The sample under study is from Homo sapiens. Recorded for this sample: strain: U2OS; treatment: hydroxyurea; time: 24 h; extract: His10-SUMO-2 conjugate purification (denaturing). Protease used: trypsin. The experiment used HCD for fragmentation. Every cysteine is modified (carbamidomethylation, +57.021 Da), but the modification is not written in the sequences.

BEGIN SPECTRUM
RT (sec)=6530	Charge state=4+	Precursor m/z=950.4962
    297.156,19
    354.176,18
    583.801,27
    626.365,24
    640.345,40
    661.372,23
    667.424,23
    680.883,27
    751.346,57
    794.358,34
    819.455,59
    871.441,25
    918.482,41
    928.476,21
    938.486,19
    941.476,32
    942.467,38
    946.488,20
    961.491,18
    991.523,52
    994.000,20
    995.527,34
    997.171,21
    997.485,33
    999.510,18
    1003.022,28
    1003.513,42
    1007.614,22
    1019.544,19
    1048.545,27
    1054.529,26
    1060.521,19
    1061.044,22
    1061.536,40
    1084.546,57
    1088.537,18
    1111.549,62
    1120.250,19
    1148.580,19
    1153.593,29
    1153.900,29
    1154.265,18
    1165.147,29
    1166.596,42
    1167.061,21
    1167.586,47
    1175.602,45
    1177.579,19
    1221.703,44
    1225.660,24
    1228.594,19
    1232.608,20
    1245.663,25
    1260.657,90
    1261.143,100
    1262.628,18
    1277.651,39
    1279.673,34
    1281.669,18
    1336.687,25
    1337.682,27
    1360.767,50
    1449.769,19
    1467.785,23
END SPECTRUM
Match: [Carbamyl]-ALIERPSQNNIGIQTMECSLRVPETVSAATQTIK (confidence 0.90)
Modifications: carbamylation on the N-terminus; Calculated mass: 3797.9404 Da; Mass error: +4.0 ppm; Matched intensity: 37%; Order taken from the database: A1-I3, E4-R5, P6-S7, Q8-N10, E17-V22, P23-V26, S27-K34
Annotation:
b10(2+)	583.801
b5	626.365
b11(2+)	640.345
y8	819.455
b17-NH3(2+)	961.491
y18(2+)	995.527
y27(3+)	997.171
y19(2+)	1061.044
y20(2+)	1111.549
b10-H2O	1148.580
y31(3+)	1153.593
b10	1166.596
y21-NH3(2+)	1167.061
y21(2+)	1175.602
y12	1245.663
y23(2+)	1260.657
b11-NH3	1262.628
b22(2+)	1277.651
b11	1279.673
b12	1336.687
b12 13C	1337.682
b13	1449.769